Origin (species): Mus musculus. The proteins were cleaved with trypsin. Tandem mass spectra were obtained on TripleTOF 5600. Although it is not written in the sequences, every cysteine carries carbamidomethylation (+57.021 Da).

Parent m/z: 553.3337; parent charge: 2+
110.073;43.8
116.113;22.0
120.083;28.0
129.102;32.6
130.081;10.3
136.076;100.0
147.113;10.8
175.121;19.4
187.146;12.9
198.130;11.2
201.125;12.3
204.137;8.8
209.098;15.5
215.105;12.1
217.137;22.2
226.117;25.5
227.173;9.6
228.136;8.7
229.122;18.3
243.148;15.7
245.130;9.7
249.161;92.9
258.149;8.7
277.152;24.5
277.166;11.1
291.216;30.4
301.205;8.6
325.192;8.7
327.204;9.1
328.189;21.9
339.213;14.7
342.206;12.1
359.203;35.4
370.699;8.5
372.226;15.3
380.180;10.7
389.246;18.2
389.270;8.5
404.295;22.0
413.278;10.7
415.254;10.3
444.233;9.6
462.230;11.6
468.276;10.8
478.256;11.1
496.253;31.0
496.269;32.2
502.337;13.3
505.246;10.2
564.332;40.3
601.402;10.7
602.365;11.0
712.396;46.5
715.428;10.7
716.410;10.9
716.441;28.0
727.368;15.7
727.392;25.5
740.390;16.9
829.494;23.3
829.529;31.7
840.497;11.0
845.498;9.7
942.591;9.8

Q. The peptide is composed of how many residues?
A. 9 amino acid residues.

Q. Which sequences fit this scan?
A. YLLDVLNKK (confident, 99%)

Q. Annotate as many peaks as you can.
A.
129.102  y1-H2O
136.076  Y immonium
147.113  y1
249.161  a2
277.152  b2
301.205  y5++
327.204  int. VLN
372.226  b3-H2O
389.246  y3
415.254  y7++
502.337  y4
601.402  y5
716.441  y6
829.529  y7
942.591  y8